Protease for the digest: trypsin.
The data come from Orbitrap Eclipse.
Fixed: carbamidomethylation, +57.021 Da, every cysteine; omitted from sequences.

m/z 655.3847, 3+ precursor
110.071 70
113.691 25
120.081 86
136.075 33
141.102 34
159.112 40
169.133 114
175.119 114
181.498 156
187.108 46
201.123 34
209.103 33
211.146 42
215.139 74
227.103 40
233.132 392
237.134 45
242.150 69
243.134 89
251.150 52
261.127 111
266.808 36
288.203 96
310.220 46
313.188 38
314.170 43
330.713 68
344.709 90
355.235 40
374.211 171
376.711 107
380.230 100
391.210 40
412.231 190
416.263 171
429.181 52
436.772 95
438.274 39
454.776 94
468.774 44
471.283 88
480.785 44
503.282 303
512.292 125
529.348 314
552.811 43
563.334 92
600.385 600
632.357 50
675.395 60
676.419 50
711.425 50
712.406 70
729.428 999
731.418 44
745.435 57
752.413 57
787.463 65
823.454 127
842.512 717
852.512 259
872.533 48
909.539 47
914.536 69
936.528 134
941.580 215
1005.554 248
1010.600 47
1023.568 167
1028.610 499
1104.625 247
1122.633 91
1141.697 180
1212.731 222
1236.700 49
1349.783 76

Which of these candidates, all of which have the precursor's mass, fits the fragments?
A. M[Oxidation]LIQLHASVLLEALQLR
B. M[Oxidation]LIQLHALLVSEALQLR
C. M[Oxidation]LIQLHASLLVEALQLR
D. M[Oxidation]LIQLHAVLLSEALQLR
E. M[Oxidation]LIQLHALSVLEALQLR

E, i.e. M[Oxidation]LIQLHALSVLEALQLR. Looking at matched b and y ions, we get 19 for A, 20 for B, 20 for C, 17 for D and 25 for E.

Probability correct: 0.99
Matched peaks:
110.071	H immonium
159.112	int SV-CO
175.119	y1
187.108	int SV
201.123	int LS
209.103	int HA
215.139	int LE-CO
233.132	a2
242.150	int IQ
243.134	int LE
251.150	int LH
261.127	b2
288.203	y2
313.188	int ALQ
314.170	int LEA
355.235	int LIQ
374.211	b3
376.711	b6++
412.231	b7++
416.263	y3
438.274	b4-CH4SO
468.774	b8++
503.282	b9-H2O++
512.292	b9++
529.348	y4
552.811	b10-H2O++
600.385	y5
675.395	y12++
711.425	y6-H2O
712.406	y6-NH3
729.428	y6
752.413	b6
787.463	y14-NH3++
823.454	b7
842.512	y7
852.512	y15++
872.533	b8-CH4SO
936.528	b8
941.580	y8
1005.554	b9-H2O
1010.600	y9-H2O
1023.568	b9
1028.610	y9
1104.625	b10-H2O
1122.633	b10
1141.697	y10
1212.731	y11
1349.783	y12